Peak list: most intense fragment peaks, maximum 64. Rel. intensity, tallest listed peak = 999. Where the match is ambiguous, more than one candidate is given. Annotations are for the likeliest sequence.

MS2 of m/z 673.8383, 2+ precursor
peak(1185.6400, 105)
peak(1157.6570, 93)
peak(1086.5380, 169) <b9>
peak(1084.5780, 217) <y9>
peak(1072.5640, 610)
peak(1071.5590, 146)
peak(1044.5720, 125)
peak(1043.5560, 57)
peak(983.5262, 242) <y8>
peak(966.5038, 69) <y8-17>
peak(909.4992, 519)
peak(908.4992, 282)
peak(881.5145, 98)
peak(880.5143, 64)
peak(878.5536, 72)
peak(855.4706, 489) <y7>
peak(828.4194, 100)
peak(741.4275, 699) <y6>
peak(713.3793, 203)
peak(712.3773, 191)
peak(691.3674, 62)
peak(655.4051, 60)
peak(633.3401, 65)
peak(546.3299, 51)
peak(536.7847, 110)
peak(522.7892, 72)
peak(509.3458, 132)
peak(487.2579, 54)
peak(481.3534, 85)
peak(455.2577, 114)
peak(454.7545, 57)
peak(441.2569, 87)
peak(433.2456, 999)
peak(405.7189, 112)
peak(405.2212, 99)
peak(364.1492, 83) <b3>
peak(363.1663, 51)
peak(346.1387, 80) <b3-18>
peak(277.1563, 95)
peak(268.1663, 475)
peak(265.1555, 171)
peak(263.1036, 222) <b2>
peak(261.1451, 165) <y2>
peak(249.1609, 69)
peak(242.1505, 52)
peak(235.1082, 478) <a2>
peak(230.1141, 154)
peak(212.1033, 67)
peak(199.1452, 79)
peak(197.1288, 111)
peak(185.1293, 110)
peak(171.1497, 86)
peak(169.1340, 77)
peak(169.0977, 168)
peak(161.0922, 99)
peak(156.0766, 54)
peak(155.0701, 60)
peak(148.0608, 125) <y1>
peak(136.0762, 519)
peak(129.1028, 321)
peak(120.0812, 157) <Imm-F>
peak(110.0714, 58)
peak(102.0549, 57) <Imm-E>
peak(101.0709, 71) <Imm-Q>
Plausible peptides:
#1 DFTQNPRVQLE (confidence 0.99)
Theoretical neutral mass: 1345.6626 Da | Precursor error: -0.4 ppm | Bonds covered: 6 of 10 | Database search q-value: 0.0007

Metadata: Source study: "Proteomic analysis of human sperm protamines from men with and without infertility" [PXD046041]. The sample was prepared from Homo sapiens. Sample details: material: sperm; extract: acid-extracted protamines, gel bands of protamine 1 and 2. Digestion enzyme: chymotrypsin. The instrument used was Orbitrap Fusion Lumos.